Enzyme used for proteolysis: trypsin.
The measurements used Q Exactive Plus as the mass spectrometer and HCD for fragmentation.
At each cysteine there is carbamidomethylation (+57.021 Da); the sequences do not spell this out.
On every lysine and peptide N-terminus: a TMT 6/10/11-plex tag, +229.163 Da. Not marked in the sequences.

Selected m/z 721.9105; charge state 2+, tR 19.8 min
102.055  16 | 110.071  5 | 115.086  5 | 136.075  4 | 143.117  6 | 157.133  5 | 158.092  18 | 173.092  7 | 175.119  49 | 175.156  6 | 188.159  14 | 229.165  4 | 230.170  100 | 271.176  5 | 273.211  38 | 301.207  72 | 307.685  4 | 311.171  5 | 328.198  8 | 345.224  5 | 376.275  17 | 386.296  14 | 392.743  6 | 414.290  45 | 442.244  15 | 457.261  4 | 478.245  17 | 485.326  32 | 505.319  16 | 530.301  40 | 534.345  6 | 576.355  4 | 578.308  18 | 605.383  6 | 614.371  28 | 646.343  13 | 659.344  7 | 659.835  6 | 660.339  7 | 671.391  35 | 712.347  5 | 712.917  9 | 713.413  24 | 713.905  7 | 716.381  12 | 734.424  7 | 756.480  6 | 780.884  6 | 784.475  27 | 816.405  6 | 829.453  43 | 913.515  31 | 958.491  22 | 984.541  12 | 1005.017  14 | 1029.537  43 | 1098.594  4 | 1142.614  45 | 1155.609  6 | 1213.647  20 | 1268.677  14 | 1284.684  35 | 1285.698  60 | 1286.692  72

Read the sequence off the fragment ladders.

For precursor m/z 721.9105 and charge 2+: neutral mass 1441.806 Da.

y ions: C-terminus first, starting mass water plus a proton (19.018):
y1 175.119: +156.101 = R
y3 345.224: +170.105 = tentatively A + V, or G + L/I, order unknown
y5 530.301: +185.077 = tentatively A + N, or G + Q, order unknown
y6 659.344: +129.043 = E
y8 829.453: +170.109 = tentatively A + V, or G + L/I, order unknown
y9 958.491: +129.038 = E
y10 1029.537: +71.046 = A
y11 1142.614: +113.077 = L/I
Delta (MH+ - last y): 300.20 = A with the terminal +229.16

In the b series, reading runs from the N-terminus and begins at a proton (1.007):
b1 301.207: +300.200 = A with the terminal +229.16
b2 414.290: +113.083 = L/I
b3 485.326: +71.036 = A
b4 614.371: +129.045 = E
b5 671.391: +57.020 = G
b6 784.475: +113.084 = L/I
b7 913.515: +129.040 = E
b9 1098.594: +185.079 = tentatively A + N, or G + Q, order unknown
b10 1155.609: +57.015 = G
Delta mass, final b ion to full peptide (MH+ minus water): 269.19 = tentatively L/I + R, order unknown

b 1155.609 plus y 175.119 differs from the neutral mass plus two protons by 113.09 = L/I

So far the sequence reads ALAEGLE{185.079}GLR, with masses in place of the unread parts. L stands for leucine or isoleucine, which have the same mass.

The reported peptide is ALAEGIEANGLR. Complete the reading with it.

185.079 = AN (calculated 185.080)
Peptide mass: 1441.809 Da (calculated).

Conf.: 99%
Fragment annotation: 102.055 [immonium E]; 158.092 [y1-NH3]; 175.119 [y1]; 230.170 [cleaved tag]; 271.176 [y2-NH3]; 273.211 [a1]; 301.207 [b1]; 328.198 [y3-NH3]; 345.224 [y3]; 386.296 [a2]; 414.290 [b2]; 442.244 [y4-NH3]; 485.326 [b3]; 530.301 [y5]; 614.371 [b4]; 659.344 [y6]; 671.391 [b5]; 756.480 [a6]; 784.475 [b6]; 829.453 [y8]; 913.515 [b7]; 958.491 [y9]; 1029.537 [y10]; 1098.594 [b9]; 1142.614 [y11]; 1155.609 [b10]